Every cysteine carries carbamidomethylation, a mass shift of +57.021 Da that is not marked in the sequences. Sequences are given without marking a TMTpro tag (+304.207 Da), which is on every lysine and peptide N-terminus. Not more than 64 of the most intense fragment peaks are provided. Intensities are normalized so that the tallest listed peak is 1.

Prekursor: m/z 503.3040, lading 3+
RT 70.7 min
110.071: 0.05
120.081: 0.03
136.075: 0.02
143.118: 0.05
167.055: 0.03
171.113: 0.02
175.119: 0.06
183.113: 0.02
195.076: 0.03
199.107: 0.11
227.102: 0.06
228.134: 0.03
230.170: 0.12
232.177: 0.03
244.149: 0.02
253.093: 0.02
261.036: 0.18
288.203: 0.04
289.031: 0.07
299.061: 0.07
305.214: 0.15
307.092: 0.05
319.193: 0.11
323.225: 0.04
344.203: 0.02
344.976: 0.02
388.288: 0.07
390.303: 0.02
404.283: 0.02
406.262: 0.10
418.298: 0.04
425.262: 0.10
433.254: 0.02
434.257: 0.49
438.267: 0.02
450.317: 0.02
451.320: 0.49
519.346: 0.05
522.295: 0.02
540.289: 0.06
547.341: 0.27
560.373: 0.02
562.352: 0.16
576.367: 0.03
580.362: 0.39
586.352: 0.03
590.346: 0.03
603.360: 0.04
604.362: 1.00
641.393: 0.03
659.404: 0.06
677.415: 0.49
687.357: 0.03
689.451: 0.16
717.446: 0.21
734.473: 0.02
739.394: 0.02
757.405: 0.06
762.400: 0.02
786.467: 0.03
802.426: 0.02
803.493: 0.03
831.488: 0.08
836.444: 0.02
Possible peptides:
1. ELGLNPEK [almost certain, 99%]
Modifications: only the fixed ones | Matched intensity: 72% | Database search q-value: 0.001 | Measured neutral mass: 1506.890 Da
Fragment ions:
* 451.320 = y(1)
* 580.362 = y(2)
* 677.415 = y(3)
* 434.257 = b(1)
* 547.341 = b(2)
* 604.362 = b(3)
* 717.446 = b(4)
* 831.488 = b(5)
* 562.352 = y(2)-H2O
* 659.404 = y(3)-H2O
* 586.352 = b(3)-H2O
* 406.262 = a(1)
* 519.346 = a(2)
* 576.367 = a(3)
* 689.451 = a(4)
* 803.493 = a(5)
* 143.118 = int(LG-CO)
* 171.113 = int(LG)
* 199.107 = int(PE-CO)
* 227.102 = int(PE)
* 228.134 = int(LN)
* 305.214 = intact tag

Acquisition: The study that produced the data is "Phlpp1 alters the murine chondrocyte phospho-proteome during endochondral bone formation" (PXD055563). Sample species: Mus musculus. The sample: material: chondrocytes; extract: total protein (unenriched); fraction: 03. Peptides were produced with trypsin as the protease. Acquisition was done on Orbitrap Fusion Lumos.